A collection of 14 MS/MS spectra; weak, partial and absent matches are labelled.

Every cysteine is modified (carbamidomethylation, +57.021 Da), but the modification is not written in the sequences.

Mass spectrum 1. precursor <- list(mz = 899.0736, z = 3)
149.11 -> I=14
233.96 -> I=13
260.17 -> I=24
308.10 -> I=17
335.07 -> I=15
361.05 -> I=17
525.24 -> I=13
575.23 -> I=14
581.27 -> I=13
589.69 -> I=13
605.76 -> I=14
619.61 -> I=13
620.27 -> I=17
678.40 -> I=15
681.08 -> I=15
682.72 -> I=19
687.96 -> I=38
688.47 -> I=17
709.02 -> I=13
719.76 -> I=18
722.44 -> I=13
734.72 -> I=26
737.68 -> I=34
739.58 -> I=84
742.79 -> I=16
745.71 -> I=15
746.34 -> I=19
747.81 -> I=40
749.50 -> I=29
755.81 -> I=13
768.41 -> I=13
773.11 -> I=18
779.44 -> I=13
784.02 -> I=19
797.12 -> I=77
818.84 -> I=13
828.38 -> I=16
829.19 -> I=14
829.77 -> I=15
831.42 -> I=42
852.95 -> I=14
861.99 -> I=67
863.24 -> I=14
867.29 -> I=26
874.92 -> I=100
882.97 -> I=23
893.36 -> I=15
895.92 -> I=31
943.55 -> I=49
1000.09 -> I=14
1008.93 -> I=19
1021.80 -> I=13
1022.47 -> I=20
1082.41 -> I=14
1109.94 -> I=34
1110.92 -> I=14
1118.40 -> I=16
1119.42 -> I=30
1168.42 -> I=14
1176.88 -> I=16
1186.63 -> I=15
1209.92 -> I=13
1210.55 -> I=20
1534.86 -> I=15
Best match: MQTVGYSEQHSTSHTQFNQVEEK
Est. probability: 90%
Mods: none
Explained peaks:
260.17  b2+
361.05  b3+
581.27  b10++
746.34  y6+
1008.93  y17++
1118.40  y19++
1168.42  y20++
1210.55  b21++
1534.86  y13+

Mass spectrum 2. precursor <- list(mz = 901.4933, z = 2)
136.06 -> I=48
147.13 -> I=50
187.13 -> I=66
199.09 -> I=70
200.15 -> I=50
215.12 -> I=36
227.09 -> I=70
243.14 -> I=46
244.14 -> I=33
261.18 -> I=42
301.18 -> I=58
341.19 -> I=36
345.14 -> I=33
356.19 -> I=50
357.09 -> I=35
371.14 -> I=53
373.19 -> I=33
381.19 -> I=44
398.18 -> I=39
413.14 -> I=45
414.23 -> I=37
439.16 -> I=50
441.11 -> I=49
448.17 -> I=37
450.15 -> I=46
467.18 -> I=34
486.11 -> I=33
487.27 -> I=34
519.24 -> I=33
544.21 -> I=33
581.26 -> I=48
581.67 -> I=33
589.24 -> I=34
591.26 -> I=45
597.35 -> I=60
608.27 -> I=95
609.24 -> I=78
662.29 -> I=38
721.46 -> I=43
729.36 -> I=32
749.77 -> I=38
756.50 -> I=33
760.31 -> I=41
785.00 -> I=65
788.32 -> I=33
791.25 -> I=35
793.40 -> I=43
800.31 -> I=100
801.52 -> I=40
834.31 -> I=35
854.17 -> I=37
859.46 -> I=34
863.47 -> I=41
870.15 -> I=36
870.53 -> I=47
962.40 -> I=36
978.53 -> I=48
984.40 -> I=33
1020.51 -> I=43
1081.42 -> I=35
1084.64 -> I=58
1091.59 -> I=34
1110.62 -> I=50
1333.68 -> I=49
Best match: LINQGANLDAAINIFSK
Est. probability: 99%
Mods: none
Explained peaks:
147.13  y1+
199.09  a2+
227.09  b2+
341.19  b3+
381.19  y3+
597.35  b6+
608.27  y5+
721.46  y6+
863.47  y8+
978.53  y9+
1091.59  y10+
1333.68  y13+

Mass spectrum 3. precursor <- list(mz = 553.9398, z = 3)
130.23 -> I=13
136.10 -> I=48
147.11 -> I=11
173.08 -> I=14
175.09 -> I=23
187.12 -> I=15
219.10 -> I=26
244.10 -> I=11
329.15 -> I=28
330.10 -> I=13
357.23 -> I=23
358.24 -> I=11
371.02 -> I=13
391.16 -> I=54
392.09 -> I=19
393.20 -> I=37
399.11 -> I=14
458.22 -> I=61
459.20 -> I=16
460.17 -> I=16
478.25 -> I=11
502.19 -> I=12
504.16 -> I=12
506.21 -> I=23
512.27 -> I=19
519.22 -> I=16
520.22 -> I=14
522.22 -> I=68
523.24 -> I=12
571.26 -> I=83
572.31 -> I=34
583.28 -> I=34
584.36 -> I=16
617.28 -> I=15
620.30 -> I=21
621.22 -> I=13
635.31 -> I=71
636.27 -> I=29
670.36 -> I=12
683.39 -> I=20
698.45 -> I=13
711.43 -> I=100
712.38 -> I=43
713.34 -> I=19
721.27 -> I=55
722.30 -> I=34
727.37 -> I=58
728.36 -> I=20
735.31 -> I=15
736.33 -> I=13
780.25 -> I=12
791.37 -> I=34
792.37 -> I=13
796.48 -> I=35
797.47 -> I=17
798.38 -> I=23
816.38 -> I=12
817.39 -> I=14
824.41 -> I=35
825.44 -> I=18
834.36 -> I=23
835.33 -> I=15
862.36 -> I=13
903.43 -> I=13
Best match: VFTATDYAGVIEAM(ox)R
Est. probability: 99%
Mods: oxidation on M14
Explained peaks:
136.10  imm Y
175.09  y1+
219.10  a2+
393.20  y3+
522.22  y4+
523.24  y4+ iso1
571.26  y10++
617.28  b6-H2O+ or y5-H2O+
635.31  y5+ or b6+
791.37  y7+
792.37  y7+ iso1
798.38  b7+
862.36  y8+

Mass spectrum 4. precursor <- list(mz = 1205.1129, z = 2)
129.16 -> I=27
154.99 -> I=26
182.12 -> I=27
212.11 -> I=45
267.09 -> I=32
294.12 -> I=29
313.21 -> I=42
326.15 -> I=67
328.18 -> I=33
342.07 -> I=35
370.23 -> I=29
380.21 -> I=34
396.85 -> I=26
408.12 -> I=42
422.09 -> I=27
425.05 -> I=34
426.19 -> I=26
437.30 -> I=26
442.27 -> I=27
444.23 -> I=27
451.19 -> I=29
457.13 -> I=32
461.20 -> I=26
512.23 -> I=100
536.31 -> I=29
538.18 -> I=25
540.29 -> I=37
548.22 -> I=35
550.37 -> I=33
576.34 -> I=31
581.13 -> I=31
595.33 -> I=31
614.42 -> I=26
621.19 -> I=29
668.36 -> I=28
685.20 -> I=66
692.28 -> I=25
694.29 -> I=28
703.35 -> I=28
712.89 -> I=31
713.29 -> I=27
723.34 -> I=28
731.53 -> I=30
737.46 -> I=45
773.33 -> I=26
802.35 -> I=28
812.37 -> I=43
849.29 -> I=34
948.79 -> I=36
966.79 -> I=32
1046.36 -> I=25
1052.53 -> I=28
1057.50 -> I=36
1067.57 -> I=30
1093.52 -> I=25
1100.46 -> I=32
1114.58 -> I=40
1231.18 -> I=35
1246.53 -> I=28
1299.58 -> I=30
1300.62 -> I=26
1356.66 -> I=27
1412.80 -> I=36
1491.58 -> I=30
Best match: QALPNGGVIFNSLNGDSNVAFFK
Est. probability: 90%
Mods: none
Explained peaks:
129.16  y1-H2O+
182.12  b2-H2O+
294.12  y2+
313.21  b3+
512.23  y4+
581.13  b6+
621.19  b7-NH3+
737.46  b8+
812.37  y7+
1093.52  b11-H2O+
1412.80  y13+

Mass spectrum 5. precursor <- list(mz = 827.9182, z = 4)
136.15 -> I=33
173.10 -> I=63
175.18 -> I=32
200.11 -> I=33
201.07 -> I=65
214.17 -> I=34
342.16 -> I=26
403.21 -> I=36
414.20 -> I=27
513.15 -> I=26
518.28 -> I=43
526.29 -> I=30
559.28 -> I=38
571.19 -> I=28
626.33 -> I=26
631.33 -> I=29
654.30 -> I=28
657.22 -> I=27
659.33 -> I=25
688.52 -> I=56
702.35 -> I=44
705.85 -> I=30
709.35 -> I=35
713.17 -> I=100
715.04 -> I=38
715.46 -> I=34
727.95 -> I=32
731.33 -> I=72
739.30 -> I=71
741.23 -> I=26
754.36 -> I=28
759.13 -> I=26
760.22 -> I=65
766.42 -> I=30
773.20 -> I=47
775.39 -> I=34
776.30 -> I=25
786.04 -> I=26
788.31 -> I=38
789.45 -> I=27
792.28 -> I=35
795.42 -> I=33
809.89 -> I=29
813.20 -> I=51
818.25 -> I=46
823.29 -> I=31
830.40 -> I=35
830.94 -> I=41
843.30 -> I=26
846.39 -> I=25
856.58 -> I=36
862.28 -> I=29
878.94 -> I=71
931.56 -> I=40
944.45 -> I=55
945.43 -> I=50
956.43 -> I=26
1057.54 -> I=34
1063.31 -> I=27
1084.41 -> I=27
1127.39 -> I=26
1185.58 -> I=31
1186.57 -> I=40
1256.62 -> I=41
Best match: SITELDSTEVAHQSLEAQIAQLNQAIDEVR
Est. probability: 90%
Mods: none
Explained peaks:
173.10  a2+
175.18  y1+
201.07  b2+
403.21  y3+
518.28  y4+
526.29  b5-H2O+
631.33  y5+
659.33  b6+
702.35  y6+
830.40  y7+
862.28  b16-H2O++ or b16-NH3++
944.45  y8+
1057.54  y9+
1185.58  y10+
1256.62  y11+

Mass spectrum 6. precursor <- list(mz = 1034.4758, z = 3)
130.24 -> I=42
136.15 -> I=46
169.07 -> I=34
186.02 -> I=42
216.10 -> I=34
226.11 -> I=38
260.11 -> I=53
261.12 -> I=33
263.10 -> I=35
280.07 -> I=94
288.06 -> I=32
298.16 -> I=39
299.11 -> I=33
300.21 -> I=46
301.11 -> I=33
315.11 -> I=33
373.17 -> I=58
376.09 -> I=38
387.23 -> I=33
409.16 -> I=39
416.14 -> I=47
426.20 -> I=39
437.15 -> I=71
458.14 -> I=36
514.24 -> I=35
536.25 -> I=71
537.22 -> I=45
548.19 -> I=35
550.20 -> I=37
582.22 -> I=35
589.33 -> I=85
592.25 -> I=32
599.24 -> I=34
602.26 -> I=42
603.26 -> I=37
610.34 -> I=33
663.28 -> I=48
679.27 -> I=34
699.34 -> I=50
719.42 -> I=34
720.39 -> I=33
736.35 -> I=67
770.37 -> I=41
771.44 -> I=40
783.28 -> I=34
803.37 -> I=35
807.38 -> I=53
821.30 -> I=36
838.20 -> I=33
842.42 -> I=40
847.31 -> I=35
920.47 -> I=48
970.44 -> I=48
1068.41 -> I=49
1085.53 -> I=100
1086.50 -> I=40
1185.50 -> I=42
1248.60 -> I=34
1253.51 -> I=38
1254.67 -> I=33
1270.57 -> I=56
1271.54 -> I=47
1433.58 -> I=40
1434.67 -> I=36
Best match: EGMASYSEVLWTANEYGQDEAAYYLLK
Est. probability: 90%
Mods: none
Explained peaks:
136.15  imm Y
260.11  y2+
373.17  y3+
458.14  b5-H2O+
536.25  y4+
699.34  y5+
770.37  y6+
970.44  y8+
1085.53  y9+
1086.50  y9+ iso1
1253.51  b11+
1254.67  b11+ iso1
1270.57  y11+
1271.54  y11+ iso1
1433.58  y12+
1434.67  y12+ iso1

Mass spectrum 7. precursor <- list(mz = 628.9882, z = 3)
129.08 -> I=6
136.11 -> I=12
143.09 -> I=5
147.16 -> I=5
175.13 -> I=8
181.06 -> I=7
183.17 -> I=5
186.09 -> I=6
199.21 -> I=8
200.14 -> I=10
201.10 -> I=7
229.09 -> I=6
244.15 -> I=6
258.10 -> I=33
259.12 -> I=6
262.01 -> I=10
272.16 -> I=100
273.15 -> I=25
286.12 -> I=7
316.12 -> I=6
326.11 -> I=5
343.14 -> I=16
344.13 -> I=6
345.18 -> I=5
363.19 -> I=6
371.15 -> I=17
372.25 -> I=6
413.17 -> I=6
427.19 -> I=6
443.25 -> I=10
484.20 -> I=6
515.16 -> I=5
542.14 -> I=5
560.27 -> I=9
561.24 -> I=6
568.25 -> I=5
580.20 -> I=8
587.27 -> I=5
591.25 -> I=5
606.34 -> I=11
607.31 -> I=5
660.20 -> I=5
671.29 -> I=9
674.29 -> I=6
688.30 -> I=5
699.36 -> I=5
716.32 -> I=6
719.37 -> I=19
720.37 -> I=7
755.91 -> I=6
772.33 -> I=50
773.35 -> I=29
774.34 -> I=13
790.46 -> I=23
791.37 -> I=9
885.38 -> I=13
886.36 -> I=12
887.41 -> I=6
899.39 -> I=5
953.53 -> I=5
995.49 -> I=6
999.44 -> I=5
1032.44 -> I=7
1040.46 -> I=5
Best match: EQWQEAISYYQKALK
Est. probability: 45%
Explained peaks:
129.08  y1-H2O+
136.11  imm Y
147.16  y1+
258.10  b2+
427.19  b3-NH3+
443.25  b7++
568.25  b9++
587.27  y5+
772.33  b6+
773.35  b6+ iso1
885.38  b7+

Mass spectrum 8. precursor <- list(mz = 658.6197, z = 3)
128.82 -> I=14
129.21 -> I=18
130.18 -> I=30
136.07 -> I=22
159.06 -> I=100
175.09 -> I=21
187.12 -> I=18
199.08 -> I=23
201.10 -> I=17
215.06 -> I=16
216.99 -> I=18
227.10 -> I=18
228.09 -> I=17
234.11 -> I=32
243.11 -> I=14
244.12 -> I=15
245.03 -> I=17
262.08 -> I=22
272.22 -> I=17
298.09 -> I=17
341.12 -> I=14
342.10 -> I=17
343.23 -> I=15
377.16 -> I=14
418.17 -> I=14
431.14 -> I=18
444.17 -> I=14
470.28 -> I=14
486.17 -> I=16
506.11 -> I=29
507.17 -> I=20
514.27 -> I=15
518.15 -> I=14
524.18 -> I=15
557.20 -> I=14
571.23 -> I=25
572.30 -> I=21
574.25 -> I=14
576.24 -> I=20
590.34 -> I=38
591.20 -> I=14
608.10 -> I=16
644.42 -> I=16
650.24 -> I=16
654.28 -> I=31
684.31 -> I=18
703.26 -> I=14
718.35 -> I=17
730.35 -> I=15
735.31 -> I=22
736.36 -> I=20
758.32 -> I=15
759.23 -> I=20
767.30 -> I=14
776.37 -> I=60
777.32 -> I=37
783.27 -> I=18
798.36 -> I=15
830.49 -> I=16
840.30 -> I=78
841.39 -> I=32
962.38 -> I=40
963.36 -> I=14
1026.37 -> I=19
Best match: NFDELTDLWGEM(ox)SDSAK
Est. probability: 99%
Mods: oxidation on M12
Explained peaks:
159.06  imm W
201.10  y2-NH3+
234.11  a2+
244.12  b2-H2O+
245.03  b2-NH3+
262.08  b2+
377.16  b3+
506.11  b4+
507.17  y5+
654.28  y6+
703.26  b6-NH3+
735.31  y13++
783.27  y7+
840.30  y8+
841.39  y8+ iso1
1026.37  y9+

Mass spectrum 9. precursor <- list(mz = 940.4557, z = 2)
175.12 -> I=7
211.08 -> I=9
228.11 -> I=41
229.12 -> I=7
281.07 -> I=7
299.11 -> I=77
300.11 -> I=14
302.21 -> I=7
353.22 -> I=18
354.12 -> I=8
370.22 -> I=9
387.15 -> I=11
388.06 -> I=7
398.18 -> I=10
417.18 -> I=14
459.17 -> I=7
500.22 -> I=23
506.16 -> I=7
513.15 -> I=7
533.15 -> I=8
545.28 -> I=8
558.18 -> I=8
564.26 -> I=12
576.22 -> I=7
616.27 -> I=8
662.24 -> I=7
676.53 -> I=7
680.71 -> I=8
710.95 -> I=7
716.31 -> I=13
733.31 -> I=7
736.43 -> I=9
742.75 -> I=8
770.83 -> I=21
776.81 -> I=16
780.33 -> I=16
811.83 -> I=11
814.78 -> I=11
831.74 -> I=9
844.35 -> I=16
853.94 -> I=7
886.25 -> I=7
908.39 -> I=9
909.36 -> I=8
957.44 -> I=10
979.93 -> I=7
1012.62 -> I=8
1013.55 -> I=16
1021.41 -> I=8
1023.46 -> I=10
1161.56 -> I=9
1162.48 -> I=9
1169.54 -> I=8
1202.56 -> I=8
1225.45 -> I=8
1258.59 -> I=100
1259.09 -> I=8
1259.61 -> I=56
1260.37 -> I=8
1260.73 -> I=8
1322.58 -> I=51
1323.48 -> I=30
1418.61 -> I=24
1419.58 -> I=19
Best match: INAVCPGFIQTDM(ox)IER
Est. probability: 99%
Mods: oxidation on M13
Explained peaks:
175.12  y1+
211.08  b2-NH3+
228.11  b2+
281.07  b3-H2O+
299.11  b3+
370.22  a4+
398.18  b4+
417.18  y3+
558.18  b5+
564.26  y4+
662.24  y5-NH3+
780.33  y6+
908.39  y7+
1021.41  y8+
1225.45  y10+
1322.58  y11+
1323.48  y11+ iso1

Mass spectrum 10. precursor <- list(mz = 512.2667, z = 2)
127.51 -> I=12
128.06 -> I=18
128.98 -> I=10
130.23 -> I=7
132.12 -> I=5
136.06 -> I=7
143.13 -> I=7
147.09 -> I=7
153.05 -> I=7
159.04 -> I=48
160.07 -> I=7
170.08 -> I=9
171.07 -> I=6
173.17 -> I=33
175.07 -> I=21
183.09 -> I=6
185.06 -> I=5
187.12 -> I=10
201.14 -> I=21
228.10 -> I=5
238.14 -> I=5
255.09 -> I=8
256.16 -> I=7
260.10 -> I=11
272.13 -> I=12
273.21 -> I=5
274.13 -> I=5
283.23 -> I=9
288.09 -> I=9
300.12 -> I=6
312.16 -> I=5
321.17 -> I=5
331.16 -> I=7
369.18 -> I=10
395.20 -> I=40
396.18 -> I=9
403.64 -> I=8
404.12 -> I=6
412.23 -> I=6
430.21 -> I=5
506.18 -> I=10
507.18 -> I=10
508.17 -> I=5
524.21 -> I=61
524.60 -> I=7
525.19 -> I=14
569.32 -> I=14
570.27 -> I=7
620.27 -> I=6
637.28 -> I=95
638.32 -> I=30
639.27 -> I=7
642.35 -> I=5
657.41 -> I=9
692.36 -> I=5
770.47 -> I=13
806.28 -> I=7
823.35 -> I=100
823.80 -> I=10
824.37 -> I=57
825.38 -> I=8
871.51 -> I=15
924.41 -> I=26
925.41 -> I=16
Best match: VTWLEGYR
Est. probability: 99%
Mods: none
Explained peaks:
136.06  imm Y
159.04  imm W
173.17  a2+
175.07  y1+
183.09  b2-H2O+
201.14  b2+
321.17  y2-NH3+
369.18  b3-H2O+
395.20  y3+
396.18  y3+ iso1
412.23  y6++
506.18  y4-H2O+
507.18  y4-NH3+
524.21  y4+
620.27  y5-NH3+
637.28  y5+
638.32  y5+ iso1
806.28  y6-NH3+
823.35  y6+
924.41  y7+
925.41  y7+ iso1

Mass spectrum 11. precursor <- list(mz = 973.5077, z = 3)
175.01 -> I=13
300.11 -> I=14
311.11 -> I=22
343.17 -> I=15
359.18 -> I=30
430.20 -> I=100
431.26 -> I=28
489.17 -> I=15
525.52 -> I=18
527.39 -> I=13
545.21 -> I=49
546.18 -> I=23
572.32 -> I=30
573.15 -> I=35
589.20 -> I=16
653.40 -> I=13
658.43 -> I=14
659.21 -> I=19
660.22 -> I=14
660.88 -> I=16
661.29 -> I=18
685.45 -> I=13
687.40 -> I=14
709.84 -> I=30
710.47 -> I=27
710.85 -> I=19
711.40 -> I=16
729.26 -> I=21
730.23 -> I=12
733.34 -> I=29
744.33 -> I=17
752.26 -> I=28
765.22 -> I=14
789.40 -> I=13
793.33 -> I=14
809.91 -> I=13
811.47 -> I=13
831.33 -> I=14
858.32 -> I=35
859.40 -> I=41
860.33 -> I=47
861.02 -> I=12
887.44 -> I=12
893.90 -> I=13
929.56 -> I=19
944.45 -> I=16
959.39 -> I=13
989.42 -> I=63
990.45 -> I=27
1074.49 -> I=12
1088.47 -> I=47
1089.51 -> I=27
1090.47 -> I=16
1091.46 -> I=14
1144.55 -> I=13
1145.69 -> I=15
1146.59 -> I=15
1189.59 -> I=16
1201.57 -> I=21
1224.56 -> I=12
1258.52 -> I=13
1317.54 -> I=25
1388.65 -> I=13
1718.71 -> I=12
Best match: VPALNTHPVFINDLADLVMEALDAPSR
Est. probability: 99%
Mods: none
Explained peaks:
175.01  y1+
359.18  y3+
430.20  y4+
431.26  y4+ iso1
545.21  y5+
546.18  y5+ iso1
658.43  y6+
685.45  y13-H2O++
709.84  b13++
729.26  y7+
730.23  y7+ iso1
733.34  b7+
858.32  y8+
859.40  b16++
929.56  b9+
989.42  y9+
990.45  y9+ iso1
1088.47  y10+
1089.51  y10+ iso1
1189.59  b11+
1201.57  y11+

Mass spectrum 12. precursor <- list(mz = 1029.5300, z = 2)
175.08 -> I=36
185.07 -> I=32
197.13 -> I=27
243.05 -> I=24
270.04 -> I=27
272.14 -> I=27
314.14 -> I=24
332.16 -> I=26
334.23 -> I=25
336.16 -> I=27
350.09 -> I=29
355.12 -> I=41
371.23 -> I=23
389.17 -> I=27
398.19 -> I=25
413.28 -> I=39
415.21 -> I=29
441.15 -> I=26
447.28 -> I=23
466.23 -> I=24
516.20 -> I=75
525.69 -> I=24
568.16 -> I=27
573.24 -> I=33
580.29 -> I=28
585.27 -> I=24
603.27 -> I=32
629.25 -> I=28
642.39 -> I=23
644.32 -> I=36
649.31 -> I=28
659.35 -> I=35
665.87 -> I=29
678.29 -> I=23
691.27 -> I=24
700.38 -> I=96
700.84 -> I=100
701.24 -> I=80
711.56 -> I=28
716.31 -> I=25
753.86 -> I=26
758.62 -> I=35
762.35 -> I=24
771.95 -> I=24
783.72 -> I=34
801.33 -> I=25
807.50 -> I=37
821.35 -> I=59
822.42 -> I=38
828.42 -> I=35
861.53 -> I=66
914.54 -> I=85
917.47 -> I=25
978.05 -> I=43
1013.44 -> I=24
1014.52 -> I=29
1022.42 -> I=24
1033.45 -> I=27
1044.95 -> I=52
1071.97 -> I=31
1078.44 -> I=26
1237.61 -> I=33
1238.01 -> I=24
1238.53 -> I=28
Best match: MLSVLDLPRPDMSPYAPR
Est. probability: 90%
Mods: none
Explained peaks:
175.08  y1+
272.14  y2+
314.14  b3-H2O+
332.16  b3+
413.28  b4-H2O+
585.27  y5-H2O+
603.27  y5+
644.32  y11++
659.35  b6+
700.84  y12++
821.35  y7+
822.42  y7+ iso1
1033.45  y9+
1237.61  b11+

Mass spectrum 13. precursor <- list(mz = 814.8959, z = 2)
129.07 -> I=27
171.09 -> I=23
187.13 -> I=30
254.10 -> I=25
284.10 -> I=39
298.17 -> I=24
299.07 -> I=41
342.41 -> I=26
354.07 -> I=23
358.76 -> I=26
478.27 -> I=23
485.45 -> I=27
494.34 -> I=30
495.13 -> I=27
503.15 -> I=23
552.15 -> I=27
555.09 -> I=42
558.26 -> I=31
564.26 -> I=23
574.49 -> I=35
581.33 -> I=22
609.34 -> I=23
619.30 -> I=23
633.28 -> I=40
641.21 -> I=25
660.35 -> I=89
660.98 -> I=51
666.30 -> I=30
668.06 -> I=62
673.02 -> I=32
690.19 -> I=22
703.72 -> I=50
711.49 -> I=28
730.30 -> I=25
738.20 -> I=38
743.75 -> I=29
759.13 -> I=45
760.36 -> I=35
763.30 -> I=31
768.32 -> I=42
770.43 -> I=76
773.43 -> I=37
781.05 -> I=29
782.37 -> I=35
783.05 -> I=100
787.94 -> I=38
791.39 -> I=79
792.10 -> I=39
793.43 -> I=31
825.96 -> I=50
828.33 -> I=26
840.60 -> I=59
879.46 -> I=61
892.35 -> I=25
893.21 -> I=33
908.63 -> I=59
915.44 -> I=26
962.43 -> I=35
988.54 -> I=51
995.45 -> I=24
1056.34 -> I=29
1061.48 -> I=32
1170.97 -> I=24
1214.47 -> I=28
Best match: LTSLSACETGLSDFK
Est. probability: 90%
Mods: only the fixed ones
Explained peaks:
129.07  y1-H2O+
187.13  a2+
284.10  b3-H2O+
478.27  y4-H2O+
564.26  y10++
609.34  y5+
666.30  y6+
1056.34  y9+
1214.47  y11+

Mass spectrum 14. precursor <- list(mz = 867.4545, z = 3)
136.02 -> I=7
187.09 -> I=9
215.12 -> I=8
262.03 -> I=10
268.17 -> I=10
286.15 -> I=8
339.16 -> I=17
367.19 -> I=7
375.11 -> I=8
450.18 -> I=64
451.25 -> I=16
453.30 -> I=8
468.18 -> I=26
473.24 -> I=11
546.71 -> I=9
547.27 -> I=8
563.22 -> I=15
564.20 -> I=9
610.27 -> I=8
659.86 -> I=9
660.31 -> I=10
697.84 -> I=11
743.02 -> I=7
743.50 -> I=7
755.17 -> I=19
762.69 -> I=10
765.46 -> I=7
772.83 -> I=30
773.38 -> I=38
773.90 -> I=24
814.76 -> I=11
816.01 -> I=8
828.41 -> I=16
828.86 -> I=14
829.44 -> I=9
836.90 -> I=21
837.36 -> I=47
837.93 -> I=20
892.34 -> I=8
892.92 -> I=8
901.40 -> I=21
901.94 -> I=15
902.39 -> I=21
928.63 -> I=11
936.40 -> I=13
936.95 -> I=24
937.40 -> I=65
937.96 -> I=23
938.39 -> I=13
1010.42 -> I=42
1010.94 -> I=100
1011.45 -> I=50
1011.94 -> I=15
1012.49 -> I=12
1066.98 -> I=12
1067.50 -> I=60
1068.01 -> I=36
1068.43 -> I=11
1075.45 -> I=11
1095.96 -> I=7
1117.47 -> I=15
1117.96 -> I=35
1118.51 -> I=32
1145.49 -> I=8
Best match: (pyro)-QAAITLFAEQPELIRPGGNAYTTR
Est. probability: 90%
Mods: cyclisation to pyroglutamate on the N-terminus
Explained peaks:
136.02  imm Y
339.16  a4+
367.19  b4+
450.18  b5-H2O+
468.18  b5+
563.22  b6-H2O+
660.31  y12++
755.17  b14++
765.46  y7-NH3+
773.38  y14++
837.36  y15++
892.34  y16-H2O++
936.40  y9+
937.40  y17++
1010.94  y18++
1067.50  y19++
1075.45  y10-NH3+
1117.96  y20++

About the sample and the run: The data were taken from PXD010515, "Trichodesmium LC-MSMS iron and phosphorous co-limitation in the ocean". The sample material stems from Trichodesmium erythraeum IMS101. Conditions of this sample: strain: IMS101. The proteins were cleaved with trypsin. For these measurements the instrument was Orbitrap Fusion. Low-resolution MS/MS; allow 0.5 m/z on fragment masses.